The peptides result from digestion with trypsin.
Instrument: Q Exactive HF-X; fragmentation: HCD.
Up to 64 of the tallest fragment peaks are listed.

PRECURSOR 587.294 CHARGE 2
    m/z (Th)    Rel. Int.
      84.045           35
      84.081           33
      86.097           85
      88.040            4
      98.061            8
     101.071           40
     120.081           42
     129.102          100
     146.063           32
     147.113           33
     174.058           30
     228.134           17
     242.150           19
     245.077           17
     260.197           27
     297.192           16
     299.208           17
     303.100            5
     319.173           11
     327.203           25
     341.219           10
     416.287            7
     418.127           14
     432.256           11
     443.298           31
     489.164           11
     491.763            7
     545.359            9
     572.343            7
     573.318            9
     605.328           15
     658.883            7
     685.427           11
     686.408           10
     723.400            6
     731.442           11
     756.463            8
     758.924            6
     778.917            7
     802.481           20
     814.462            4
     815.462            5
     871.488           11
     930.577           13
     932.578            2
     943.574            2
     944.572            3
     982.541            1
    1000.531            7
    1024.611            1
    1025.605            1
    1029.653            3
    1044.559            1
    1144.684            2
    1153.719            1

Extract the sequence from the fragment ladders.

With a charge of 2+, the precursor at m/z 587.294 amounts to 1172.573 Da as a neutral molecule.

In the y series, reading runs from the C-terminus and begins at water plus a proton (19.018):
y1 147.113: +128.095 = K
y(n) 443.298: +296.185 = residues left unassigned
y(n) 572.343: +129.045 = E
y(n) 685.427: +113.084 = L/I
y(n) 756.463: +71.036 = A
y(n) 871.488: +115.025 = D
y(n) 1000.531: +129.043 = E
Delta mass, final y ion to intact peptide (MH+): 173.05 = M with the terminal +42.01

b series from the N-terminal end, starting value H+ (1.007):
b1 174.058: +173.051 = M with the terminal +42.01
b2 303.100: +129.042 = E
b3 418.127: +115.027 = D
b4 489.164: +71.037 = A

Combined: [+42.0106]-MEDALE[gap 296.185]K. These steps give only the mass of each gap. Mass does not tell L from I, so L stands for either.

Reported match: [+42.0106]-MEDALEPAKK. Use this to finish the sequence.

- PAK: calculated 296.185, observed 296.185
Whole peptide: calculated 1172.575 Da, measured 1172.573.

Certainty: secure, 99%
Explained peaks: 129.102 is y1-H2O+, 86.097 is immonium L/I, 84.045 is immonium E-H2O, 84.081 is immonium K-NH3, 147.113 is y1+, 146.063 is a1+, 443.298 is y4+, 174.058 is b1+, 297.192 is int. PAK, 418.127 is b3+, 871.488 is y8+, 489.164 is b4+, 685.427 is y6+, 756.463 is y7+, 491.763 is y9-H2O++, 572.343 is y5+, 1000.531 is y9+, 303.100 is b2+, 88.040 is immonium D